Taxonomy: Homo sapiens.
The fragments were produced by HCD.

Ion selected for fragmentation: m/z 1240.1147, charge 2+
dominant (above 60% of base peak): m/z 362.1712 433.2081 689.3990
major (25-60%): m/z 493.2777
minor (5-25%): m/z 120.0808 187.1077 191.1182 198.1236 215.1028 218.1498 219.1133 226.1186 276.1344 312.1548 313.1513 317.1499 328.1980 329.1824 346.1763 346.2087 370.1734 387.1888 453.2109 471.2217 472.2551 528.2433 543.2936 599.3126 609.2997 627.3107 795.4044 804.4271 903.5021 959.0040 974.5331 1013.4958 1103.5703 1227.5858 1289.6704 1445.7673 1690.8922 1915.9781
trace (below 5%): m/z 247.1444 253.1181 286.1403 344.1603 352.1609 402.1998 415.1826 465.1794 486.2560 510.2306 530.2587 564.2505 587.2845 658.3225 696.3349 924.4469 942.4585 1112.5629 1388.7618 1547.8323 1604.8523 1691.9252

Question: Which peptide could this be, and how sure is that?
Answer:
1) DVFAMPQSGTGVSVEAVDPVFQAK, confident

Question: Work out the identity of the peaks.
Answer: 120.0808 immonium F, 187.1077 a2, 191.1182 FA-CO internal, 198.1236 PQ-CO internal, 215.1028 b2, 218.1498 y2, 219.1133 FA internal, 226.1186 PQ internal, 247.1444 VF internal, 276.1344 FQ internal, 286.1403 AVD internal, 312.1548 VDP internal, 313.1513 PQS internal, 328.1980 y3-H2O, 329.1824 y3-NH3, 344.1603 b3-H2O, 346.2087 y3, 362.1712 b3, 370.1734 PQSG internal, 387.1888 SVEA internal, 415.1826 EAVD internal, 433.2081 b4, 471.2217 PQSGT internal, 472.2551 PVFQ internal, 493.2777 y4, 528.2433 PQSGTG internal, 543.2936 PVFQA internal, 564.2505 b5, 689.3990 y6, 804.4271 y7, 903.5021 y8, 974.5331 y9, 1103.5703 y10, 1289.6704 y12, 1445.7673 y14, 1915.9781 y19

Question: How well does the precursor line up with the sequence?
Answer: The m/z calculates to 1240.1123, so the error is +1.9 ppm.

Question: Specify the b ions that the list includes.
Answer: b2, b3, b4 and b5.

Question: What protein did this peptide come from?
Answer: 26S proteasome non-ATPase regulatory subunit 14 (PSMD14, O00487), residues 71 to 94.

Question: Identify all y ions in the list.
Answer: y2, y3, y4, y6, y7, y8, y9, y10, y12, y14 and y19.